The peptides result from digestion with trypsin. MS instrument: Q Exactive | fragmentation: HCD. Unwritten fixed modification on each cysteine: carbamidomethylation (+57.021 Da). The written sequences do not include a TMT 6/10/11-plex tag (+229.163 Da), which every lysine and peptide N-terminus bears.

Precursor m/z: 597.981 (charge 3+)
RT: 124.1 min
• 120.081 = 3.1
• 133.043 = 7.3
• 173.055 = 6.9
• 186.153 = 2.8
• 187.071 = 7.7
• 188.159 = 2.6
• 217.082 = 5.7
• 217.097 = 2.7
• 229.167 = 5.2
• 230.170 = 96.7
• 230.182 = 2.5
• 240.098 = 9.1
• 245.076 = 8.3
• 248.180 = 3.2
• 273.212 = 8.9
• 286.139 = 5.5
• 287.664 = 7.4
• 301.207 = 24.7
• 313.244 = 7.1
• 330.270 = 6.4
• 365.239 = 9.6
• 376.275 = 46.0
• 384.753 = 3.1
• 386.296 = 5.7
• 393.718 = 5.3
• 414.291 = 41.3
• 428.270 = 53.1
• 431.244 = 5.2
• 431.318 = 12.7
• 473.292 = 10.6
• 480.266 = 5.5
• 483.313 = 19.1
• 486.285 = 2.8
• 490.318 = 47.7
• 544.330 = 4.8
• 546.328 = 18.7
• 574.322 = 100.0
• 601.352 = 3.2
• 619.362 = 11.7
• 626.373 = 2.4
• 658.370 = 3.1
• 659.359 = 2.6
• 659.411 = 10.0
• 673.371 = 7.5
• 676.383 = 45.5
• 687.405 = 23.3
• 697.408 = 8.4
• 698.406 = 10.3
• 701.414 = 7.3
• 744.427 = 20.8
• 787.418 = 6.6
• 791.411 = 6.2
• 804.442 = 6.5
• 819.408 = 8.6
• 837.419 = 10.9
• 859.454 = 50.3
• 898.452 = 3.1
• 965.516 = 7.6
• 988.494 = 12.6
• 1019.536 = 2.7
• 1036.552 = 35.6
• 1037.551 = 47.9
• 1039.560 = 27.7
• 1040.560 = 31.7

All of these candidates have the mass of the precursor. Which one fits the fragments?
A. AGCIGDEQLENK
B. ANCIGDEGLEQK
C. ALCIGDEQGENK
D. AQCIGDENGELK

C, which is ALCIGDEQGENK. b and y ion matches: 4 for A, 2 for B, 12 for C and 2 for D.

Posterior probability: 99%
Annotated peaks:
m/z 133.043: imm C(cam)
m/z 173.055: GD internal
m/z 187.071: GE internal
m/z 217.082: DE-CO internal
m/z 230.170: whole tag
m/z 245.076: DE internal
m/z 273.212: a1
m/z 286.139: IGD internal
m/z 301.207: b1
m/z 376.275: y1
m/z 386.296: a2
m/z 393.718: y5-H2O^2
m/z 414.291: b2
m/z 473.292: y2-NH3
m/z 490.318: y2
m/z 546.328: a3
m/z 574.322: b3
m/z 601.352: y3-H2O
m/z 619.362: y3
m/z 658.370: y4-H2O
m/z 659.359: y4-NH3
m/z 659.411: a4
m/z 676.383: y4
m/z 687.405: b4
m/z 744.427: b5
m/z 787.418: y5-NH3
m/z 804.442: y5
m/z 859.454: b6
m/z 988.494: b7